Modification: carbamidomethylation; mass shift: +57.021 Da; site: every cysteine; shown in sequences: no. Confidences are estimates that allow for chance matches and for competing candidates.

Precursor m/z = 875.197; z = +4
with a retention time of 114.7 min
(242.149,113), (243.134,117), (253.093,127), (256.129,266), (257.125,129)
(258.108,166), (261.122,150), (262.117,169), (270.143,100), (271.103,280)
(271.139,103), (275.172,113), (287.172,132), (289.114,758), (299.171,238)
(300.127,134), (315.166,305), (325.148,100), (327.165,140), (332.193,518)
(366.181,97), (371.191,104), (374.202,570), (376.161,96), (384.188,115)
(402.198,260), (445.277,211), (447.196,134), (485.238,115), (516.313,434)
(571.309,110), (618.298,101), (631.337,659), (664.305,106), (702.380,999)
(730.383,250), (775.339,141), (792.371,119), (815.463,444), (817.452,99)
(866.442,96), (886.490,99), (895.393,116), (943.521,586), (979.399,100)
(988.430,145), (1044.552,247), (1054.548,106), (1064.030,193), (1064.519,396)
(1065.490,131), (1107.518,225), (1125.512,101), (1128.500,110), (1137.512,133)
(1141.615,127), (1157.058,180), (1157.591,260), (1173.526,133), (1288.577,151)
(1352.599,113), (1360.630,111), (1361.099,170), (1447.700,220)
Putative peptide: IM(+15.99)EGLAVPASSIVSPQIFGHPGTKPDAYDVEGAK (confidence 60%)
Measured neutral mass: 3496.759 Da
What each peak is: 261.122 is b2+; 275.172 is y3+; 447.196 is b4+; 618.298 is y6+; 702.380 is a7+; 730.383 is b7+; 1064.030 is y20++; 1157.058 is y22++; 1447.700 is y14+

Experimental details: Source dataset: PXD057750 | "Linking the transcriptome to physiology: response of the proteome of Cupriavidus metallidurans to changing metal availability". Species of origin: Cupriavidus metallidurans CH34. Recorded for this sample: medium: Tris-buffered mineral salt medium with sodium gluconate. Peptides were generated by digestion with trypsin. Run on Orbitrap Exploris 480, fragmented with HCD.